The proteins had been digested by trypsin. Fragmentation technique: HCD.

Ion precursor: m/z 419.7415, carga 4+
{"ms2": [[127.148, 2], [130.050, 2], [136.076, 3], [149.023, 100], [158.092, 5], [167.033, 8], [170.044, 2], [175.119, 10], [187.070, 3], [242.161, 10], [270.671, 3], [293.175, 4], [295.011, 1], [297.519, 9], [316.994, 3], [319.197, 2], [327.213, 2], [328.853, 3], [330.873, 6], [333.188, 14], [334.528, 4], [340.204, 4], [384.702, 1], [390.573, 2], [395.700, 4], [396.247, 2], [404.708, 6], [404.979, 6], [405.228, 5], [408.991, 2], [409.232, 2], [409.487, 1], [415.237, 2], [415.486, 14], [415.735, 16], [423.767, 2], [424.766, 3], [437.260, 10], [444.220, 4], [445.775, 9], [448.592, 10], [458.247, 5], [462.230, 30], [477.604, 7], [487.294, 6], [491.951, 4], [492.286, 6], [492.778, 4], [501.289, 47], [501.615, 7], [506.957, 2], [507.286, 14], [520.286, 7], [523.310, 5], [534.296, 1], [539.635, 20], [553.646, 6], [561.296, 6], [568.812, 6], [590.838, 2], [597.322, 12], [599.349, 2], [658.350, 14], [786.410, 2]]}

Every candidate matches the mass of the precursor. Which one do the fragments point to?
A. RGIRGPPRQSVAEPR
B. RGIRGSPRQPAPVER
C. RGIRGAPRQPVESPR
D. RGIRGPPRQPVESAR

The answer is D.

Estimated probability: 99%
Fragment matches: {"175.119": "y1 +R", "333.188": "y3 +SA", "462.230": "y4 +E", "561.296": "y5 +V", "658.350": "y6 +P", "786.410": "y7 +Q", "520.286": "y9 2+ +PR", "568.812": "y10 2+ +P", "597.322": "y11 2+ +G", "507.286": "y14 3+ +GIR", "327.213": "b3 +RGI", "242.161": "b4 2+ +R", "270.671": "b5 2+ +G", "319.197": "b6 2+ +P", "445.775": "b8 2+ +PR", "297.519": "b8 3+", "340.204": "b9 3+ +Q", "448.592": "b12 3+ +PVE", "477.604": "b13 3+ +S", "158.092": "y1-NH3", "444.220": "y4-H2O", "384.702": "y7-H2O 2+", "523.310": "b5-NH3", "437.260": "b8-NH3 2+", "599.349": "b11-NH3 2+", "415.237": "precursor-H2O 4+", "415.486": "precursor-NH3 4+", "415.735": "precursor-NH3 4+ isotope"}